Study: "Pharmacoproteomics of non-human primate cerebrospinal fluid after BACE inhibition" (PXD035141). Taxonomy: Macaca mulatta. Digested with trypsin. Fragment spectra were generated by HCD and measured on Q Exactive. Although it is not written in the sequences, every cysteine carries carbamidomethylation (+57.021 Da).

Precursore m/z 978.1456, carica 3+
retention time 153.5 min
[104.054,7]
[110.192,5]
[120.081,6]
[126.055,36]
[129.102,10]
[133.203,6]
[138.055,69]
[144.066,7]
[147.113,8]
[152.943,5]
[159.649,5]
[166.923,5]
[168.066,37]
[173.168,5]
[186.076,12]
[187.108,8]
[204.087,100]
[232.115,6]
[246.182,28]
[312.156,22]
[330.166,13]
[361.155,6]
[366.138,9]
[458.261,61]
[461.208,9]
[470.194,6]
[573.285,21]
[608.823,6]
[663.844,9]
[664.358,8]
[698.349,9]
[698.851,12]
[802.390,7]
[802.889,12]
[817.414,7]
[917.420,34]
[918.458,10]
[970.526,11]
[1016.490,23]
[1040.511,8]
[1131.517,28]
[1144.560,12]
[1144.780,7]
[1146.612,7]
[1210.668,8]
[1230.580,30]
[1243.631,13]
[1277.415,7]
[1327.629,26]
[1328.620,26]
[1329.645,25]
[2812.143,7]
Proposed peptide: DTLMISRTPEVTCVVVDVSQEDPDVK - very strong, 99%
Chemical formula: C123H206N32O46S2
Calculated monoisotopic mass: 2931.4205 Da
Backbone bonds with an ion: 15 of 25
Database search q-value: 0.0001
Protein: IGHG1*03 (IGHG1, A0AA48P936)
Position in protein: 134-159
Precursor neutral mass: 2931.415 Da
Order not fixed by the main ion series: D1-L3, I5-R7, P9-E10, T12-V14, S19-E21, P23-D24
Fragment assignments: 458.261 [y4+], 917.420 [y8+], 1230.580 [y11+], 246.182 [y2+], 1131.517 [y10+], 1329.645 [y12+], 1016.490 [y9+], 312.156 [b3-H2O+], 573.285 [y5+], 1243.631 [b11+], 330.166 [b3+], 802.889 [b14++ isotope], 1144.560 [b10+], 918.458 [b8+], 129.102 [y1-H2O+], 663.844 [b12-H2O++], 461.208 [b4+], 147.113 [y1+], 187.108 [int VS], 817.414 [b7+], 802.390 [b14++], 104.054 [immonium M], 361.155 [int VTC]